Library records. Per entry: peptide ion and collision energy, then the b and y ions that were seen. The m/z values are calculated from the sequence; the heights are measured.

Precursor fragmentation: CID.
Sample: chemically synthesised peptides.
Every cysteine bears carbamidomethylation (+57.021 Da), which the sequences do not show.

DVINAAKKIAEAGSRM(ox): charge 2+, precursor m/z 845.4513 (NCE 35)
442.230 [6] = b4
466.208 [12] = y4
513.267 [38] = b5
537.245 [50] = y5
584.304 [38] = b6
624.840 [6] = y12(2+)
641.362 [6] = b13(2+)
666.288 [25] = y6
681.862 [38] = y13(2+)
712.399 [12] = b7
737.325 [69] = y7
738.404 [69] = y14(2+)
762.928 [88] = b15(2+)
787.938 [88] = y15(2+)
850.409 [12] = y8
953.578 [44] = b9
978.504 [100] = y9
1024.615 [25] = b10
1106.599 [50] = y10
1153.658 [50] = b11
1177.636 [31] = y11
1224.695 [12] = b12
1248.673 [12] = y12
1362.716 [12] = y13

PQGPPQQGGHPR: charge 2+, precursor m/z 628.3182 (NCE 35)
226.119 [26] = b2
272.172 [34] = y2
283.140 [15] = b3
380.193 [6] = b4
409.231 [5] = y3
438.725 [3] = y8(2+)
466.252 [8] = y4
487.252 [58] = y9(2+)
515.763 [84] = y10(2+)
523.274 [27] = y5
579.792 [12] = y11(2+)
605.304 [14] = b6
651.332 [16] = y6
733.363 [8] = b7
779.391 [3] = y7
790.384 [3] = b8
847.406 [4] = b9
876.443 [22] = y8
973.496 [34] = y9
984.465 [42] = b10
1030.518 [100] = y10

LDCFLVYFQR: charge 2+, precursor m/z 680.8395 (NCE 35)
229.118 [1] = b2
303.178 [6] = y2
389.149 [8] = b3
450.246 [37] = y3
536.217 [13] = b4
566.784 [31] = y8(2+)
613.309 [100] = y4
624.298 [2] = y9(2+)
649.301 [33] = b5
712.378 [53] = y5
748.370 [57] = b6
825.462 [25] = y6
911.433 [24] = b7
972.530 [14] = y7
1058.502 [8] = b8
1132.561 [4] = y8
1186.560 [8] = b9

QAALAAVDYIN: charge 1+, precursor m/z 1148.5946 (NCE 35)
526.298 [5] = b6
623.304 [3] = y5
625.367 [10] = b7
694.341 [5] = y6
740.394 [10] = b8
765.378 [3] = y7
903.457 [51] = b9
949.499 [3] = y9
1016.541 [100] = b10

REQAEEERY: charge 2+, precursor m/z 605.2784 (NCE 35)
182.081 [2] = y1
286.151 [10] = b2
338.182 [41] = y2
414.210 [3] = b3
467.225 [89] = y3
485.247 [7] = b4
514.741 [68] = b8(2+)
596.267 [100] = y4
614.289 [32] = b5
725.310 [6] = y5
743.332 [97] = b6
796.347 [6] = y6
872.374 [39] = b7
924.406 [5] = y7
1053.448 [5] = y8

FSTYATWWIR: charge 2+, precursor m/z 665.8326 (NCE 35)
235.108 [8] = b2
288.203 [17] = y2
336.155 [3] = b3
474.282 [47] = y3
498.259 [3] = y7(2+)
499.219 [8] = b4
548.782 [19] = y8(2+)
570.256 [17] = b5
592.298 [8] = y9(2+)
660.362 [19] = y4
761.409 [100] = y5
832.446 [89] = y6
857.383 [11] = b7
995.510 [39] = y7
1043.462 [8] = b8
1096.557 [33] = y8
1156.546 [11] = b9
1183.589 [6] = y9

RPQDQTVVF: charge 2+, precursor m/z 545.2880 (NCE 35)
166.086 [10] = y1
249.127 [15] = b4(2+)
254.161 [2] = b2
265.155 [43] = y2
364.223 [1] = y3
382.220 [2] = b3
413.214 [22] = b7(2+)
462.749 [100] = b8(2+)
497.247 [2] = b4
593.329 [2] = y5
625.305 [2] = b5
708.356 [2] = y6
726.353 [3] = b6
825.421 [86] = b7
836.415 [5] = y7
924.490 [27] = b8

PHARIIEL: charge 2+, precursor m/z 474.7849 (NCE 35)
231.632 [1] = b4(2+)
235.119 [34] = b2
261.145 [4] = y2
288.174 [3] = b5(2+)
306.156 [1] = b3
344.716 [22] = b6(2+)
374.229 [4] = y3
409.238 [100] = b7(2+)
426.259 [72] = y7(2+)
462.257 [3] = b4
575.341 [6] = b5
643.414 [6] = y5
688.425 [29] = b6
714.451 [50] = y6
817.468 [12] = b7
851.510 [5] = y7

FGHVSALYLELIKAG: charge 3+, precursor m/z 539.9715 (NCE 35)
275.171 [12] = y3
315.695 [2] = y6(2+)
342.156 [4] = b3
356.692 [2] = b7(2+)
372.237 [8] = y7(2+)
388.255 [27] = y4
438.224 [10] = b8(2+)
441.224 [6] = b4
453.768 [5] = y8(2+)
494.766 [24] = b9(2+)
501.340 [48] = y5
510.310 [4] = y9(2+)
528.257 [3] = b5
545.829 [2] = y10(2+)
559.287 [32] = b10(2+)
599.294 [2] = b6
615.830 [27] = b11(2+)
630.382 [26] = y6
672.372 [39] = b12(2+)
707.409 [1] = y13(2+)
712.378 [5] = b7
736.419 [100] = b13(2+)
743.466 [5] = y7
771.938 [22] = b14(2+)
875.441 [12] = b8
906.529 [1] = y8
988.525 [3] = b9
1117.568 [3] = b10
1230.652 [2] = b11
1343.736 [5] = b12

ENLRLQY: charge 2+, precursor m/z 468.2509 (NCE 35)
182.081 [100] = y1
244.093 [6] = b2
310.140 [14] = y2
313.685 [4] = b5(2+)
357.177 [5] = b3
377.714 [37] = b6(2+)
403.730 [6] = y6(2+)
423.224 [19] = y3
513.278 [6] = b4
579.325 [20] = y4
626.362 [9] = b5
692.409 [11] = y5
754.421 [85] = b6